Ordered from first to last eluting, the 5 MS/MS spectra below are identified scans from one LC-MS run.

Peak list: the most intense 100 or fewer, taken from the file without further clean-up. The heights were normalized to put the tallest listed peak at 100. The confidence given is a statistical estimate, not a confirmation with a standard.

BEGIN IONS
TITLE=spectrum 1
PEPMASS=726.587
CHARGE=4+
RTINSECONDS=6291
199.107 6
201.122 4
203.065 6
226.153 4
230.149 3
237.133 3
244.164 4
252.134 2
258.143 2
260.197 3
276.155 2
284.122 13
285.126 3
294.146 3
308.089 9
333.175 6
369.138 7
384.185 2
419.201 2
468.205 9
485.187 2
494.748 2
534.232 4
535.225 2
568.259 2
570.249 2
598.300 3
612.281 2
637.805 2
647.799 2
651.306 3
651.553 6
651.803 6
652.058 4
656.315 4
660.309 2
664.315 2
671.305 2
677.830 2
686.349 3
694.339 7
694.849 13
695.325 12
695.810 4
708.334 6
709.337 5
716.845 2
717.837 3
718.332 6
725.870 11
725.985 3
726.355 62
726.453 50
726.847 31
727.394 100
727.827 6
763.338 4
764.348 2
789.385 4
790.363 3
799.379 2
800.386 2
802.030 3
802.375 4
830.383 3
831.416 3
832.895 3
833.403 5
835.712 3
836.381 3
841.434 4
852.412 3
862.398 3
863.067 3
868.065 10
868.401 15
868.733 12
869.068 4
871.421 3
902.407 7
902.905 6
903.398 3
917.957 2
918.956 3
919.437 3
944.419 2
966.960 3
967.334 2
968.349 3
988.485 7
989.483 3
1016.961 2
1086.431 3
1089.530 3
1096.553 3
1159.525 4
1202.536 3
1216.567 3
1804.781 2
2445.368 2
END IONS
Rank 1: DSVPTANGETKPEEETETPKTEAEGKE
Probability correct: 90%
Not ruled out: n/a
Mods: none
Chemical formula: C119H191N31O53
Monoisotopic mass: 2902.3204 Da
Cleavages seen: 13 of 26
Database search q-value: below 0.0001
Protein: High mobility group nucleosome-binding domain-containing protein 3 (hmgn3, Q5U381)
Species: Danio rerio
Precursor neutral mass: 2902.319 Da
Interpreted peaks:
  203.065 b2+
  258.143 y2-H2O+
  276.155 y2+
  284.122 b3-H2O+
  285.126 b3-H2O+ iso1
  333.175 y3+
  384.185 internal PTAN
  485.187 internal PEEE
  494.748 y9++
  570.249 internal PTANGE
  651.306 y12-H2O++
  651.803 y12-NH3++
  656.315 internal PKTEAE
  660.309 y12++
  763.338 y7+
  764.348 y7+ iso1
  802.030 y22+++
  835.712 y23+++
  868.065 y24+++
  868.401 y24+++ iso1
  868.733 y24+++ iso2
  869.068 y24+++ iso3
  902.407 y16++
  902.905 y16++ iso1
  919.437 b26+++
  988.485 y9+
  989.483 y9+ iso1
  1016.961 y18++
  1089.530 y10+
  1202.536 y22++

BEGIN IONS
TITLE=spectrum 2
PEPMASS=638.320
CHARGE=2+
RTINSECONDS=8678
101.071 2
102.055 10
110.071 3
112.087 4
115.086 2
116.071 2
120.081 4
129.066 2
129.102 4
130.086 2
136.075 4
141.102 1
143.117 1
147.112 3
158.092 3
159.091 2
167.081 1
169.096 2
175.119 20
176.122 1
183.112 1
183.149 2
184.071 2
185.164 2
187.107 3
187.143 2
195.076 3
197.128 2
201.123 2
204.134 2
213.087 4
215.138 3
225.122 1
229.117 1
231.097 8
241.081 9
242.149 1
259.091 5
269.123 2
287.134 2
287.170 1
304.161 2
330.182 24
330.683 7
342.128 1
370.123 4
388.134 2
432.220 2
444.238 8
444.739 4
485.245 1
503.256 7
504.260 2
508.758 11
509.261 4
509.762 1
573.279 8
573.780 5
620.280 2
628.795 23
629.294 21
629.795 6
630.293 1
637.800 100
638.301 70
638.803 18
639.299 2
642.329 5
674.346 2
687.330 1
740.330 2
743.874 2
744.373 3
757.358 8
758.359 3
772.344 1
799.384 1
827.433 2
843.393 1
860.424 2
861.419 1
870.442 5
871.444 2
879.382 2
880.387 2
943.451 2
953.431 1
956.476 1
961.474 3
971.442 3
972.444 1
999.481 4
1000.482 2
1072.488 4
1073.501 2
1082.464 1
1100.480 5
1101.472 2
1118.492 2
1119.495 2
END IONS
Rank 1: GSGLTWNNLEGK
Probability correct: 90%
Not ruled out: n/a
Mods: none
Chemical formula: C55H86N16O19
Monoisotopic mass: 1274.6255 Da
Cleavages seen: 5 of 11
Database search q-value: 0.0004
Protein: Serotransferrin (tfa, B8JL43)
Species: Danio rerio
Precursor neutral mass: 1274.625 Da
Interpreted peaks:
  102.055 immonium E
  129.102 y1-H2O+
  130.086 y1-NH3+
  147.112 y1+
  159.091 immonium W
  184.071 b3-H2O+
  187.107 y2-NH3+
  204.134 y2+
  674.346 y6+
  843.393 y7-NH3+
  860.424 y7+
  961.474 y8+

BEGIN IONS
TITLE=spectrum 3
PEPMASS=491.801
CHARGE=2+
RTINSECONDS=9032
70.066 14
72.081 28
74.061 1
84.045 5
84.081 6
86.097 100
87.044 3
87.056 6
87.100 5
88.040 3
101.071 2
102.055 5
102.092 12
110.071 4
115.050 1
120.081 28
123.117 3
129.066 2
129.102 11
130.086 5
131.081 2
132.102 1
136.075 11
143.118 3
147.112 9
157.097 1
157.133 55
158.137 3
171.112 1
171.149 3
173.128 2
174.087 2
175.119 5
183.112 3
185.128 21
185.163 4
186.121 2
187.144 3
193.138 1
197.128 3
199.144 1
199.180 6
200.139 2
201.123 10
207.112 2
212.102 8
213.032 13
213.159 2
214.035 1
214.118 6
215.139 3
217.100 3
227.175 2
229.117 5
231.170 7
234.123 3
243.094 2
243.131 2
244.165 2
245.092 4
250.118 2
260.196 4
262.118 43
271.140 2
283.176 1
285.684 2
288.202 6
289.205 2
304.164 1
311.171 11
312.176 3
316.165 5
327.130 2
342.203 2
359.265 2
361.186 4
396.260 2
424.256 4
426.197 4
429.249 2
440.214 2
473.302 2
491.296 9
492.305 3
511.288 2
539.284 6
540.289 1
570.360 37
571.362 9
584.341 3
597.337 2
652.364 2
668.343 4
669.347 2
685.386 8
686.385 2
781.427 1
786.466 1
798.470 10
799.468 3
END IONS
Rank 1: ALLDPNVLK
Probability correct: 99%
Not ruled out: n/a
Mods: none
Chemical formula: C45H79N11O13
Monoisotopic mass: 981.5859 Da
Cleavages seen: 7 of 8
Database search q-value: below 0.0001
Protein: AT-rich interactive domain-containing protein 1A isoform X1 (arid1aa, A0A8M9PDQ2)
Species: Danio rerio
Precursor neutral mass: 981.587 Da
Interpreted peaks:
  70.066 immonium P
  72.081 immonium V
  84.081 immonium K-NH3
  86.097 immonium L/I
  87.056 immonium N
  87.100 immonium L/I iso1
  88.040 immonium D
  129.102 y1-H2O+
  130.086 y1-NH3+
  147.112 y1+
  157.133 a2+
  158.137 a2+ iso1
  185.128 b2+
  185.163 internal VL-CO
  199.180 internal LL-CO
  201.123 internal LD-CO
  212.102 internal PN
  213.159 internal VL
  214.118 internal NV
  227.175 internal LL
  229.117 internal LD
  260.196 y2+
  285.684 y5++
  311.171 internal PNV
  312.176 internal PNV iso1
  327.130 internal DPN
  342.203 internal LLD
  359.265 y3+
  424.256 internal PNVL
  426.197 internal DPNV
  440.214 internal LDPN
  473.302 y4+
  570.360 y5+
  571.362 y5+ iso1
  685.386 y6+
  686.385 y6+ iso1
  798.470 y7+
  799.468 y7+ iso1

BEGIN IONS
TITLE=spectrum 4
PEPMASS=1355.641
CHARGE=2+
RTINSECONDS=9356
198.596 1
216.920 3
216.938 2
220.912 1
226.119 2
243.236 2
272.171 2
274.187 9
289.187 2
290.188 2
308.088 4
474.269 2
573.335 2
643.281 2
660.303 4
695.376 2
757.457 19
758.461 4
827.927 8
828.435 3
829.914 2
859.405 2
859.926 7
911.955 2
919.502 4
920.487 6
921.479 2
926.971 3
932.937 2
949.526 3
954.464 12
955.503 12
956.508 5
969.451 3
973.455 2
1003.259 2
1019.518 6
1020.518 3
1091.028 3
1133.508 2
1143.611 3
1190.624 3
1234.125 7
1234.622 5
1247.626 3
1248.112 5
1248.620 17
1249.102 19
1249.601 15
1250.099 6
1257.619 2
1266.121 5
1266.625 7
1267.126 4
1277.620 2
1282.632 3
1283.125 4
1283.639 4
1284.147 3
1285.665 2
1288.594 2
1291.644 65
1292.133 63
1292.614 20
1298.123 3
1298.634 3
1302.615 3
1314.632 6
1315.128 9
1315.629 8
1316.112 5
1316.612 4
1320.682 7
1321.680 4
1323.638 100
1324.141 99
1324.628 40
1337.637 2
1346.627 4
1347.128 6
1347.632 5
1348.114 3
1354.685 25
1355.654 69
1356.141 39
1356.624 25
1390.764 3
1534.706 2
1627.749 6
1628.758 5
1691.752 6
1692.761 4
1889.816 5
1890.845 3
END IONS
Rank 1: DTSVVVEM(ox)DNSRNLDM(ox)DAIVAEVR
Probability correct: 90%
Not ruled out: n/a
Mods: oxidation on M8 and oxidation on M16
Chemical formula: C109H184N32O44S2
Monoisotopic mass: 2709.2586 Da
Cleavages seen: 8 of 23
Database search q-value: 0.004
Precursor neutral mass: 2709.267 Da
Interpreted peaks:
  274.187 y2+
  474.269 y4+
  573.335 y5+
  757.457 y7+
  758.461 y7+ iso1
  827.927 y15-CH4SO++
  828.435 y15-CH4SO++ iso1
  859.926 y15++
  1019.518 y9+
  1020.518 y9+ iso1
  1247.626 y11+
  1266.121 y23-CH4SO++
  1266.625 y23-CH4SO++ iso1
  1267.126 y23-CH4SO++ iso2
  1298.123 y23++
  1298.634 y23++ iso1
  1323.638 parent-CH4SO++
  1324.141 parent-CH4SO++ iso1
  1346.627 parent-H2O++
  1347.128 parent-H2O++ iso1
  1347.632 parent-H2O++ iso2
  1627.749 b15-CH4SO+
  1628.758 b15-CH4SO+ iso1
  1691.752 b15+
  1692.761 b15+ iso1
  1889.816 b17-CH4SO+

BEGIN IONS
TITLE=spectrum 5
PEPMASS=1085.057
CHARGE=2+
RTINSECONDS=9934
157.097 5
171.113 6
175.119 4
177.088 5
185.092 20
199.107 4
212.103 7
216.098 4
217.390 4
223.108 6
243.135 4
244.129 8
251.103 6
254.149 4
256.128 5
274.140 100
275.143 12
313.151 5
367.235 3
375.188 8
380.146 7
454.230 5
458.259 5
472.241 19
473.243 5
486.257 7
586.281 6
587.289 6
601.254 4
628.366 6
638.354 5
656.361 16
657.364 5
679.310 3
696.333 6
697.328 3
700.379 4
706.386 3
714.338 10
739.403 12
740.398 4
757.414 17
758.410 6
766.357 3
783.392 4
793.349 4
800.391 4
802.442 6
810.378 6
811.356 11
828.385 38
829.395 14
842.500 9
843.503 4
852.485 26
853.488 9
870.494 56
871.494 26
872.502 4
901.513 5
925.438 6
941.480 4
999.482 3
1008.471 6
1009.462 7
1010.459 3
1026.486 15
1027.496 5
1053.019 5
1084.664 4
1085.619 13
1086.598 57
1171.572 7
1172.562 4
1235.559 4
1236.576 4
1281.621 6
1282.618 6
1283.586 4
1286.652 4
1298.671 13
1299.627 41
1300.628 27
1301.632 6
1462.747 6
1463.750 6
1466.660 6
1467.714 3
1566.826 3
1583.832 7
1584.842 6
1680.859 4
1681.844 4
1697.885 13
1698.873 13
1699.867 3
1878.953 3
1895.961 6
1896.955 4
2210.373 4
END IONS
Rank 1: KDEIGLTIPGSNGSTLNPTPSA
Probability correct: 99%
Not ruled out: n/a
Mods: none
Chemical formula: C92H153N25O35
Monoisotopic mass: 2168.0961 Da
Cleavages seen: 10 of 21
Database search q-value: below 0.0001
Protein: Transporter (slc6a9, Q4FIV6)
Species: Danio rerio
Precursor neutral mass: 2168.099 Da
Interpreted peaks:
  157.097 internal PS-CO
  171.113 internal IG
  177.088 y2+
  185.092 internal PS
  199.107 internal PT
  212.103 internal NP
  243.135 internal EI
  244.129 b2+
  256.128 y3-H2O+
  274.140 y3+
  275.143 y3+ iso1
  313.151 internal NPT
  375.188 y4+
  454.230 y5-H2O+
  458.259 a4+
  472.241 y5+
  473.243 y5+ iso1
  486.257 b4+
  586.281 y6+
  628.366 a6+
  638.354 b6-H2O+
  656.361 b6+
  657.364 b6+ iso1
  739.403 b7-H2O+
  757.414 b7+
  783.392 y8-NH3+
  842.500 a8+
  843.503 a8+ iso1
  852.485 b8-H2O+
  853.488 b8-H2O+ iso1
  870.494 b8+
  871.494 b8+ iso1
  872.502 b8+ iso2
  1281.621 y14-H2O+
  1282.618 y14-H2O+ iso1
  1299.627 y14+
  1300.628 y14+ iso1
  1301.632 y14+ iso2
  1583.832 b16+
  1584.842 b16+ iso1
  1680.859 b17-NH3+
  1697.885 b17+
  1878.953 b19-NH3+
  1895.961 b19+
  1896.955 b19+ iso1

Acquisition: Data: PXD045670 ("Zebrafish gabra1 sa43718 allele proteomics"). The material is from Danio rerio. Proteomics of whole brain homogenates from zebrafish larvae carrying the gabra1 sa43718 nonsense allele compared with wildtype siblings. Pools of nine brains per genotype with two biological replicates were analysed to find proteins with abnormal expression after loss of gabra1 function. TCA precipitation, PreOmics iST tryptic digestion, C18 nanoLC (180 min gradient), Q Exactive Plus DDA top10 positive mode, label-free spectral counts. The digestion used trypsin.